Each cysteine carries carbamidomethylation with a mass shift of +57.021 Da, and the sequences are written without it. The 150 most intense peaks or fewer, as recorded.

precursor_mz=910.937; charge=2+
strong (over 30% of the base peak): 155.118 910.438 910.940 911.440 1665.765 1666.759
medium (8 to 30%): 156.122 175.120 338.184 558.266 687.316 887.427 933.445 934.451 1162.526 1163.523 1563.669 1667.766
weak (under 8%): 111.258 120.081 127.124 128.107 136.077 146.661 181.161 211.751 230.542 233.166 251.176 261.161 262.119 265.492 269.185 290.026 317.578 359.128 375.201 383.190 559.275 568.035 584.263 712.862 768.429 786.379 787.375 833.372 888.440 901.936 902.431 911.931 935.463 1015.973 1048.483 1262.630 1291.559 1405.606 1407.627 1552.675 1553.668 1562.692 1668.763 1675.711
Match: [+42.0106]-LIFNENDFVEGYYR
Estimated confidence: 0.90
Mods: acetylation on the N-terminus
Order not shown by the fragments: G11-Y12
Ion assignments:
175.120 y1
338.184 y2
558.266 y4
687.316 y5
786.379 y6
933.445 y7
1048.483 y8
1162.526 y9
1291.559 y10
1405.606 y11
1552.675 y12
1665.765 y13
833.372 y13(2+)
269.185 b2
251.176 b2-H2O
128.107 a1
901.936 precursor-H2O(2+)
233.166 int IF-CO
261.161 int IF
262.119 int FN
375.201 int IFN
120.081 immonium F
136.077 immonium Y
559.275 y4+i
902.431 precursor-H2O(2+)+i
934.451 y7+i
935.463 y7+2i
1163.523 y9+i
1666.759 y13+i
1667.766 y13+2i
1668.763 y13+3i

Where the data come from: The sample comes from Homo sapiens. Enzyme: trypsin. The experiment used HCD for fragmentation.